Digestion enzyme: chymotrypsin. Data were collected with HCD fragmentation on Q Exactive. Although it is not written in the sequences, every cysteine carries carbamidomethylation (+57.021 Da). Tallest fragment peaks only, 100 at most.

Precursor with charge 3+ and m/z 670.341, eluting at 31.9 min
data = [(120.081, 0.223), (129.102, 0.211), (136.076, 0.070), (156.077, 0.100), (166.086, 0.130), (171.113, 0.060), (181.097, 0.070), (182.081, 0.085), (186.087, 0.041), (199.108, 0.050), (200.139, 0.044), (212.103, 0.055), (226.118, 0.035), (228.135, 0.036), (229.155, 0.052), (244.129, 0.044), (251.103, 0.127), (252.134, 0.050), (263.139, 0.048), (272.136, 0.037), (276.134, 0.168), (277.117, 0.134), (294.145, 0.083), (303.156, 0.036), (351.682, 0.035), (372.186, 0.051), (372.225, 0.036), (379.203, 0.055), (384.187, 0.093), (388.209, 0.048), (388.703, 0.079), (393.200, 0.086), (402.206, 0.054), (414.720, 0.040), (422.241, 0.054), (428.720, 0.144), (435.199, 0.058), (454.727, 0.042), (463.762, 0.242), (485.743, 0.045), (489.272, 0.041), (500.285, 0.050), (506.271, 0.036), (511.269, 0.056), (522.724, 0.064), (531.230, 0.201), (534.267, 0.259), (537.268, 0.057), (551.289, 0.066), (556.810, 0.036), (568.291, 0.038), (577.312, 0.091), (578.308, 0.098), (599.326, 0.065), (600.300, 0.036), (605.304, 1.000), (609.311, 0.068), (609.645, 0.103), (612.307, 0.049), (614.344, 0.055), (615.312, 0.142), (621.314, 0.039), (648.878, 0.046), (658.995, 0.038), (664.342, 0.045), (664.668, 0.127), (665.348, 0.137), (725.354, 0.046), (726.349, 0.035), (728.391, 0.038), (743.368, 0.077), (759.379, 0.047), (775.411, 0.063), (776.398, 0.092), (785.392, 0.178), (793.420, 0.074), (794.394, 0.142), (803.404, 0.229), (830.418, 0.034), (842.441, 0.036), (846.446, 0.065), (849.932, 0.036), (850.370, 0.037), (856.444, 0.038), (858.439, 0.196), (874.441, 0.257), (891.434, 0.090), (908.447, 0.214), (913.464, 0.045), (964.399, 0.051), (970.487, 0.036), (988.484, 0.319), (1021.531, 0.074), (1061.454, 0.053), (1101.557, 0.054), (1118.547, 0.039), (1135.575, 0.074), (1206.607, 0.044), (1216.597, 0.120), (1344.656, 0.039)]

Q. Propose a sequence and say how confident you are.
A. RDYVAPTANLDQKDKQF
Probability: 0.99
Not ruled out: none

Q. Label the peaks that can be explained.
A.
ion	m/z
b5	605.304
b9	988.484
b4	534.267
b8	874.441
b7	803.404
immonium F	120.081
y7	908.447
b15++	858.439
b7-H2O	785.392
y2-H2O	276.134
b8-H2O++	428.720
b14++	794.394
y2-NH3	277.117
y1	166.086
p-NH3+++	664.668
b11	1216.597
int PTAN	384.187
y6-NH3	776.398
a5	577.312
b7-H2O++	393.200
y2	294.145
y6-NH3++	388.703
y9	1135.575
y8	1021.531
y6	793.420
immonium Y	136.076
int PT-H2O	181.097
b10++	551.289
a8	846.446
y6-H2O	775.411
int VA	171.113
b3	435.199
y4	537.268
y8++	511.269
b7++	402.206
y3	422.241
int DQK	372.186
int PT	199.108
int QKDK	500.285
y6-H2O++	388.209
int YV	263.139
p-H2O+++	664.342
b9-H2O++	485.743
b16-H2O++	913.464
int KD	244.129
int NL-CO	200.139
y10	1206.607
y7++	454.727
int AN	186.087
y9-NH3	1118.547
b12	1344.656
y9++	568.291
b2	272.136
int KDK	372.225
b5++	303.156
a4	506.271
b15-NH3++	849.932
int NL	228.135
b6++	351.682

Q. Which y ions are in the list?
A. y1, y2, y3, y4, y6, y7, y8, y9 and y10.